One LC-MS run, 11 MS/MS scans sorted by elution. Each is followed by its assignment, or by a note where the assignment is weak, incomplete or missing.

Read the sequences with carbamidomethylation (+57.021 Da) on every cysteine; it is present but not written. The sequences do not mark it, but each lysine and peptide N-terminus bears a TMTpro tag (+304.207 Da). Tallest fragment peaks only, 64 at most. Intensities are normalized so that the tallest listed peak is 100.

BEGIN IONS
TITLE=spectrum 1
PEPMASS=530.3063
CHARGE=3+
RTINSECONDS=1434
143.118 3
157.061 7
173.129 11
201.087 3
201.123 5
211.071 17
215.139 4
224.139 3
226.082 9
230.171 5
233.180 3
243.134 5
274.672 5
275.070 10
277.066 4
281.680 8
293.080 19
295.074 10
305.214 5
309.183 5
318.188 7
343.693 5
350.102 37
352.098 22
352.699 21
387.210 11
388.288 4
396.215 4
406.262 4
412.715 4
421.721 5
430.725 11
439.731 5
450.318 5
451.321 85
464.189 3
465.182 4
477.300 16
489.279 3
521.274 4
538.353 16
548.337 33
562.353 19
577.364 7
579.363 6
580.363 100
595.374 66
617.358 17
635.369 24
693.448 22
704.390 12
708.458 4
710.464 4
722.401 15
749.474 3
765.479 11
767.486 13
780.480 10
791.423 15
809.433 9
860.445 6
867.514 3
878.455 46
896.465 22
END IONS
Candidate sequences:
1. TAASSSSLEK (99%)
Calculated mass: 1587.8965 Da | Bond coverage: 9 of 9 | Precursor neutral mass: 1587.897 Da
Annotated peaks: 173.13 is internal SL-CO | 201.12 is internal SL | 215.14 is internal LE-CO | 243.13 is internal LE | 281.68 is y2-H2O^2 | 305.21 is cleaved tag | 406.26 is b1 | 451.32 is y1 | 477.30 is b2 | 548.34 is b3 | 562.35 is y2-H2O | 580.36 is y2 | 617.36 is b4-H2O | 635.37 is b4 | 693.45 is y3 | 704.39 is b5-H2O | 722.40 is b5 | 780.48 is y4 | 791.42 is b6-H2O | 809.43 is b6 | 867.51 is y5 | 878.46 is b7-H2O | 896.47 is b7

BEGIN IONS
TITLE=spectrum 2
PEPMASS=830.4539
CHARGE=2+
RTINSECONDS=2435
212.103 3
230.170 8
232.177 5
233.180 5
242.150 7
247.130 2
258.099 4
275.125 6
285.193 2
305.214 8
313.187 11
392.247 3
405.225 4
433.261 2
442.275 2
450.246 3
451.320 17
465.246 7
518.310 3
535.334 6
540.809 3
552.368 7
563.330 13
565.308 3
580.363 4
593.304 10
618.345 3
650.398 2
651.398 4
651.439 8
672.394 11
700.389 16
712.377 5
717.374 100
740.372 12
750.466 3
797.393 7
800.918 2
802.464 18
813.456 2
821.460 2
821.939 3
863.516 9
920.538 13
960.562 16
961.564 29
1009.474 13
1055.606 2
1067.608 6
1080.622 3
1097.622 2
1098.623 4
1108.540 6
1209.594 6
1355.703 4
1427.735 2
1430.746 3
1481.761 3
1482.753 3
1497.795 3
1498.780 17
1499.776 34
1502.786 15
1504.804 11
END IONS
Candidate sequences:
1. CQFGPDVTK (99%)
Calculated mass: 1658.8947 Da | Bond coverage: 7 of 8 | Precursor neutral mass: 1658.893 Da
Annotated peaks: 305.21 is cleaved tag | 451.32 is y1 | 465.25 is b1 | 552.37 is y2 | 565.31 is a2 | 593.30 is b2 | 651.44 is y3 | 712.38 is a3 | 740.37 is b3 | 797.39 is b4 | 821.94 is precursor-NH3^2 | 863.52 is y5 | 920.54 is y6 | 1009.47 is b6 | 1067.61 is y7 | 1108.54 is b7 | 1209.59 is b8

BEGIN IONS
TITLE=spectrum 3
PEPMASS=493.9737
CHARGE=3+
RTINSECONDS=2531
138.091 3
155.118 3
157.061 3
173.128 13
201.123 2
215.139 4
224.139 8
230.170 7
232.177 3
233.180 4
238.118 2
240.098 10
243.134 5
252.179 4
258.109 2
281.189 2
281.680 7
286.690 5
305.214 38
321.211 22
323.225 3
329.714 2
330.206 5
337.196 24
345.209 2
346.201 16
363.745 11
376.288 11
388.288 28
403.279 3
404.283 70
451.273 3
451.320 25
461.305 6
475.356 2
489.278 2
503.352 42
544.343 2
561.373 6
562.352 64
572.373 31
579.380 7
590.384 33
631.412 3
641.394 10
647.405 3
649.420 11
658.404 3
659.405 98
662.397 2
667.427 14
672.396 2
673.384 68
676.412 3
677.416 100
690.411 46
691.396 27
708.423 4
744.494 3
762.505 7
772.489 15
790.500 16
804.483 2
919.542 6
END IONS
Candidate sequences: unknown
Precursor neutral mass: 1478.899 Da

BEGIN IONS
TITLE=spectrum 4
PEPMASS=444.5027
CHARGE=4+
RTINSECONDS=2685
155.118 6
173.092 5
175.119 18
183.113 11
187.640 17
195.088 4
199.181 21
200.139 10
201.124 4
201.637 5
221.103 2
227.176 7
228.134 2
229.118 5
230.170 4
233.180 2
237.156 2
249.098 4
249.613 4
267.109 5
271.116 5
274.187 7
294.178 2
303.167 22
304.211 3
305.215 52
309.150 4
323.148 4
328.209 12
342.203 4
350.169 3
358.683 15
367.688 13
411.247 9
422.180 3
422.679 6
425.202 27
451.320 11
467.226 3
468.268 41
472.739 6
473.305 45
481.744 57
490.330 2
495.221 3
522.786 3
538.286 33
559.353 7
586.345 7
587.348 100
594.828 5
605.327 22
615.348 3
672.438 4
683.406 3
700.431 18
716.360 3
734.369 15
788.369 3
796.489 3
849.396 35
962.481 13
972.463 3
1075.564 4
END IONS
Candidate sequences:
1. PANILLDEHGHVR (99%)
Calculated mass: 1773.9811 Da | Bond coverage: 11 of 12 | Precursor neutral mass: 1773.982 Da
Annotated peaks: 175.12 is y1 | 195.09 is internal HG | 199.18 is internal IL-CO | 200.14 is internal NI-CO | 201.12 is internal LD-CO | 227.18 is internal IL | 228.13 is internal NI | 229.12 is internal LD | 249.10 is internal EH-H2O | 267.11 is internal EH | 274.19 is y2 | 303.17 is y5^2 | 305.22 is cleaved tag | 342.20 is internal LLD | 358.68 is y6-H2O^2 | 367.69 is y6^2 | 411.25 is y3 | 425.20 is y7^2 | 468.27 is y4 | 472.74 is y8-H2O^2 | 473.31 is b2 | 481.74 is y8^2 | 495.22 is internal LDEH | 538.29 is y9^2 | 559.35 is a3 | 587.35 is b3 | 594.83 is y10^2 | 605.33 is y5 | 672.44 is a4 | 683.41 is b4-NH3 | 700.43 is b4 | 716.36 is y6-H2O | 734.37 is y6 | 796.49 is b5-NH3 | 849.40 is y7 | 962.48 is y8 | 1075.56 is y9

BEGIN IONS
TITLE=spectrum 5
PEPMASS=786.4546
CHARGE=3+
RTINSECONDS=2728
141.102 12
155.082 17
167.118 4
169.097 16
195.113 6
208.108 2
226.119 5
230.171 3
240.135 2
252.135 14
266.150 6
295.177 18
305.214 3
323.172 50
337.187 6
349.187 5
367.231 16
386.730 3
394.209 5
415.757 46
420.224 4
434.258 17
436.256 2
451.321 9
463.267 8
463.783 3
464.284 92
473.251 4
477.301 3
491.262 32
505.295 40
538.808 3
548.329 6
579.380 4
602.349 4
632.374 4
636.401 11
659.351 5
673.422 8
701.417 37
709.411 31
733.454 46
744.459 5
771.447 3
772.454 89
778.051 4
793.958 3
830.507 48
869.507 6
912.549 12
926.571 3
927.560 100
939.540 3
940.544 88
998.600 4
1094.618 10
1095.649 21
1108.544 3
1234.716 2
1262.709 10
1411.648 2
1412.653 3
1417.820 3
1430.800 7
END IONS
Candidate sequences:
1. EAPVAPAPGPAPAPPPGQK (99%)
Calculated mass: 2356.3400 Da | Bond coverage: 16 of 18 | Precursor neutral mass: 2356.342 Da
Annotated peaks: 141.10 is internal AP-CO | 155.08 is internal PG | 167.12 is internal PP-CO | 169.10 is internal AP | 195.11 is internal PP | 226.12 is internal APG | 240.14 is internal APA | 252.14 is internal PGP | 266.15 is internal PAP | 305.21 is cleaved tag | 323.17 is internal PAPG | 337.19 is internal APAP | 349.19 is internal PPPG | 367.23 is y4^2 | 415.76 is y5^2 | 420.22 is internal PAPGP | 434.26 is b1 | 436.26 is internal PVAPA | 451.32 is y1 | 464.28 is y6^2 | 477.30 is a2 | 491.26 is internal PAPGPA | 505.30 is b2 | 548.33 is y8^2 | 579.38 is y2 | 602.35 is b3 | 632.37 is y10^2 | 636.40 is y3 | 673.42 is a4 | 701.42 is b4 | 709.41 is y12^2 | 733.45 is y4 | 744.46 is a5 | 772.45 is b5 | 830.51 is y5 | 869.51 is b6 | 912.55 is a7 | 927.56 is y6 | 940.54 is b7 | 998.60 is y7 | 1094.62 is b9 | 1095.65 is y8 | 1234.72 is a11 | 1262.71 is b11 | 1417.82 is y12 | 1430.80 is b13

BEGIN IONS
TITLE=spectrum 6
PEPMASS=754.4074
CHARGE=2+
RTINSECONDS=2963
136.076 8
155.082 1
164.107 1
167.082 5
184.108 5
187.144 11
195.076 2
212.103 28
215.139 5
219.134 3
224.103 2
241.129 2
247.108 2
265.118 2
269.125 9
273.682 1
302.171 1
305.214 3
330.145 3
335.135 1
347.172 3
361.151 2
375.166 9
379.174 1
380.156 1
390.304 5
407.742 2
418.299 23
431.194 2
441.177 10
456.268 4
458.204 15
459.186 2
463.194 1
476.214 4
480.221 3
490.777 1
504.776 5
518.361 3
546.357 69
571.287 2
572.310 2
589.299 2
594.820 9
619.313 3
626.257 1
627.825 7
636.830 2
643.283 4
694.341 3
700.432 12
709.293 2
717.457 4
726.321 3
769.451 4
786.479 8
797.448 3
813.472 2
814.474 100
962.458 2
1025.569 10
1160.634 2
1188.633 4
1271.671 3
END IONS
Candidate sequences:
1. IQPGNPNYTLS (99%)
Calculated mass: 1506.8003 Da | Bond coverage: 7 of 10 | Precursor neutral mass: 1506.800 Da
Annotated peaks: 136.08 is immonium Y | 155.08 is internal PG | 184.11 is internal NP-CO | 187.14 is internal TL-CO | 212.10 is internal NP | 215.14 is internal TL | 219.13 is y2 | 247.11 is internal YT-H2O | 265.12 is internal YT | 269.13 is internal PGN | 302.17 is y3-H2O | 305.21 is cleaved tag | 375.17 is internal PNY | 390.30 is a1 | 418.30 is b1 | 476.21 is internal PNYT | 480.22 is internal PGNPN | 518.36 is a2 | 546.36 is b2 | 589.30 is internal PNYTL | 643.28 is internal PGNPNY | 694.34 is y6 | 700.43 is b4 | 786.48 is a5 | 797.45 is b5-NH3 | 814.47 is b5 | 962.46 is y9 | 1025.57 is b7 | 1160.63 is a8 | 1188.63 is b8 | 1271.67 is b9-H2O

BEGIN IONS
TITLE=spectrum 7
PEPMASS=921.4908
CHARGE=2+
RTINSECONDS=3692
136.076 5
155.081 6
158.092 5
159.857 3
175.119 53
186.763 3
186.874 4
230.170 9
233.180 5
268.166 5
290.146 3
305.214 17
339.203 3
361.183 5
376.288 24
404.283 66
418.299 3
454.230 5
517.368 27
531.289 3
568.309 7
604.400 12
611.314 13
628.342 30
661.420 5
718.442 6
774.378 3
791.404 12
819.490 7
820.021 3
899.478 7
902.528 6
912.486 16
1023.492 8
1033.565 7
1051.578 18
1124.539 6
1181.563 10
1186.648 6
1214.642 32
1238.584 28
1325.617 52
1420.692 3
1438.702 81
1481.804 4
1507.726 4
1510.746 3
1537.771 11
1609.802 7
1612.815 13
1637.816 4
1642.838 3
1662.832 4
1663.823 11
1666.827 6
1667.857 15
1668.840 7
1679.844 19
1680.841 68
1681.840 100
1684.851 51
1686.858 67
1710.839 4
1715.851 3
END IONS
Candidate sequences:
1. VLSGGTTMYPGIADR (50%)
2. VLSGGTTMYPGLADR (50%)
These differ only by I and L, which have the same mass.
Precursor neutral mass: 1840.967 Da
Annotated peaks under the best match: 136.08 is immonium Y | 155.08 is internal PG | 158.09 is y1-NH3 | 175.12 is y1 | 268.17 is internal PGI | 290.15 is y2 | 305.21 is cleaved tag | 339.20 is internal PGIA | 361.18 is y3 | 376.29 is a1 | 404.28 is b1 | 454.23 is internal PGIAD | 517.37 is b2 | 531.29 is y5 | 604.40 is b3 | 611.31 is y6-NH3 | 628.34 is y6 | 661.42 is b4 | 718.44 is b5 | 774.38 is y7-NH3 | 791.40 is y7 | 819.49 is b6 | 902.53 is b7-H2O | 912.49 is precursor-H2O^2 | 1023.49 is y9 | 1033.57 is b8-H2O | 1051.58 is b8 | 1124.54 is y10 | 1181.56 is y11 | 1186.65 is a9 | 1214.64 is b9 | 1238.58 is y12 | 1325.62 is y13 | 1420.69 is y14-H2O | 1438.70 is y14 | 1481.80 is b12 | 1667.86 is b14

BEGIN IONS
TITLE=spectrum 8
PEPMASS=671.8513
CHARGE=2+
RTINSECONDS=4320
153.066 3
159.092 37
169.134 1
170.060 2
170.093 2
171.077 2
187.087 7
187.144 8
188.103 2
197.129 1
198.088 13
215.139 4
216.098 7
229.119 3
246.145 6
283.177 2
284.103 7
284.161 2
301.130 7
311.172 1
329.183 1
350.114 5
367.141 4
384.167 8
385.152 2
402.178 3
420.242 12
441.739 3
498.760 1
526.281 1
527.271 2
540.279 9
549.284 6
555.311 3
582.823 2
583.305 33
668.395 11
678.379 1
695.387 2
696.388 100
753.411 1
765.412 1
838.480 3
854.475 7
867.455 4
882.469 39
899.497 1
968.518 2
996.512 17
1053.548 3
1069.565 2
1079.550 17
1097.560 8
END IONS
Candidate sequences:
1. DYIWNTLN (99%)
Calculated mass: 1341.6890 Da | Bond coverage: 6 of 7 | Precursor neutral mass: 1341.688 Da
Annotated peaks: 159.09 is immonium W | 187.14 is internal TL-CO | 188.10 is internal NT-CO | 197.13 is internal TL-H2O | 198.09 is internal NT-H2O | 215.14 is internal TL | 216.10 is internal NT | 229.12 is y2-NH3 | 246.15 is y2 | 301.13 is internal WN | 329.18 is y3-H2O | 384.17 is internal WNT-H2O | 402.18 is internal WNT | 420.24 is b1 | 555.31 is a2 | 583.31 is b2 | 668.40 is a3 | 678.38 is b3-H2O | 696.39 is b3 | 854.48 is a4 | 882.47 is b4 | 968.52 is a5 | 996.51 is b5 | 1069.57 is a6 | 1079.55 is b6-H2O | 1097.56 is b6

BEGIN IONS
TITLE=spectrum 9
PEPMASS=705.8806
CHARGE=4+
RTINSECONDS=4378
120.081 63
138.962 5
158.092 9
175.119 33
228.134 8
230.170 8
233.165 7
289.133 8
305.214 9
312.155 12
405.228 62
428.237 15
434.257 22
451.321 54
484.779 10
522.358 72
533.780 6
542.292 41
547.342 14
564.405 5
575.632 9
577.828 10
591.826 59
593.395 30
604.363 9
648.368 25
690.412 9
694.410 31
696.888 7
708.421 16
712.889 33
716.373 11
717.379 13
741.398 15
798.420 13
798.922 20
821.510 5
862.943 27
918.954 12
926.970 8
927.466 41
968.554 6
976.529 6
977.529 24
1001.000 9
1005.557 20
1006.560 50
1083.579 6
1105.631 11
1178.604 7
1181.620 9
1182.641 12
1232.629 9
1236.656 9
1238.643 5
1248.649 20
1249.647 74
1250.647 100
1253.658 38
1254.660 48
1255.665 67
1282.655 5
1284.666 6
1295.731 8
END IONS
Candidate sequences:
1. LGEHNIDVLEGNEQFIN[+0.9840]AAK (95%)
Calculated mass: 2819.4951 Da | Bond coverage: 16 of 19 | Precursor neutral mass: 2819.493 Da
Annotated peaks: 120.08 is immonium F | 305.21 is cleaved tag | 428.24 is b5^2 | 451.32 is y1 | 484.78 is b6^2 | 522.36 is y2 | 533.78 is b7-NH3^2 | 542.29 is b7^2 | 591.83 is b8^2 | 593.40 is y3 | 604.36 is b3 | 648.37 is b9^2 | 690.41 is y4-H2O | 708.42 is y4 | 712.89 is b10^2 | 741.40 is b11^2 | 798.42 is b12^2 | 798.92 is b12^2+i | 821.51 is y5 | 862.94 is b13^2 | 926.97 is b14^2 | 968.55 is b6 | 1083.58 is b7 | 1182.64 is b8 | 1295.73 is b9

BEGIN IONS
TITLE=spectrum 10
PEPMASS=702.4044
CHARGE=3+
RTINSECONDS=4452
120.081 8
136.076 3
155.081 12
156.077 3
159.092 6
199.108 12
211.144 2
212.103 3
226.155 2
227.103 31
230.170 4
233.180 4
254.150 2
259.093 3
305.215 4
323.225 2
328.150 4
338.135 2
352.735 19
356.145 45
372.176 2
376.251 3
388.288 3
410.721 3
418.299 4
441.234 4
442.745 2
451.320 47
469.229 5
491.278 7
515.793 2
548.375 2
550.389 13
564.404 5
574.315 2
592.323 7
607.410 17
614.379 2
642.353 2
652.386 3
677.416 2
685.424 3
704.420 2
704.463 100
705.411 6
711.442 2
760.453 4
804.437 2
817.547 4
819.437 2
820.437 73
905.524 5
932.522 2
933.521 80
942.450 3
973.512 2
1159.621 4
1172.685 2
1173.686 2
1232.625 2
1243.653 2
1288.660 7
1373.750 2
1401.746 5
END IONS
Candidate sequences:
1. ADTLDLPEELPGVK (99%)
Calculated mass: 2104.1913 Da | Bond coverage: 12 of 13 | Precursor neutral mass: 2104.191 Da
Annotated peaks: 155.08 is internal PG | 199.11 is internal PE-CO | 211.14 is internal LP | 227.10 is internal PE | 254.15 is internal PGV | 259.09 is internal EE | 305.22 is cleaved tag | 338.14 is internal PEE-H2O | 352.74 is y4^2 | 356.15 is internal PEE | 372.18 is internal EEL | 376.25 is b1 | 451.32 is y1 | 469.23 is internal LPEE | 491.28 is b2 | 550.39 is y2 | 574.32 is b3-H2O | 592.32 is b3 | 607.41 is y3 | 677.42 is a4 | 704.46 is y4 | 705.41 is b4 | 817.55 is y5 | 820.44 is b5 | 905.52 is a6 | 933.52 is b6 | 1159.62 is b8 | 1172.69 is y8 | 1173.69 is y8+i | 1288.66 is b9 | 1373.75 is a10 | 1401.75 is b10

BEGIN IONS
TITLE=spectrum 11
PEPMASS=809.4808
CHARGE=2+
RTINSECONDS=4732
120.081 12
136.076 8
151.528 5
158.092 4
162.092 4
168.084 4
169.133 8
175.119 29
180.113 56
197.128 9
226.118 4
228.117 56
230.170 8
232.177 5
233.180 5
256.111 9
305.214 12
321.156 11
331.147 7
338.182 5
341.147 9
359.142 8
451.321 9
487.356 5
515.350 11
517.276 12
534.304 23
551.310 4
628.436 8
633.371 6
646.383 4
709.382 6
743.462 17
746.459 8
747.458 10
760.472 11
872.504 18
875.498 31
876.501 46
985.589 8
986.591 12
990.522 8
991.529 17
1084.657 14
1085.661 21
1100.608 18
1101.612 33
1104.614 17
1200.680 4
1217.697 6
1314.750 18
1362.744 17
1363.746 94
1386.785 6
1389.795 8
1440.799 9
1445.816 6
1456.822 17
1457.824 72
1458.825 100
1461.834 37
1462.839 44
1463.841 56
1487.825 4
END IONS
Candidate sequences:
1. PLLDEIVPVYR (99%)
Calculated mass: 1616.9462 Da | Bond coverage: 8 of 10 | Precursor neutral mass: 1616.947 Da
Annotated peaks: 136.08 is immonium Y | 158.09 is y1-NH3 | 175.12 is y1 | 305.21 is cleaved tag | 321.16 is y2-NH3 | 338.18 is y2 | 487.36 is a2 | 515.35 is b2 | 517.28 is y4-NH3 | 534.30 is y4 | 628.44 is b3 | 633.37 is y5 | 743.46 is b4 | 746.46 is y6 | 872.50 is b5 | 875.50 is y7 | 985.59 is b6 | 990.52 is y8 | 1084.66 is b7

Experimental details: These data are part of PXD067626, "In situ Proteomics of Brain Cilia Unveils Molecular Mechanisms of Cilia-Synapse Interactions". This one is from Mus musculus. Conditions of this sample: extract: streptavidin-enriched biotinylated proteins; fraction: fraction 6. The peptides result from digestion with trypsin. The experiment used HCD for fragmentation.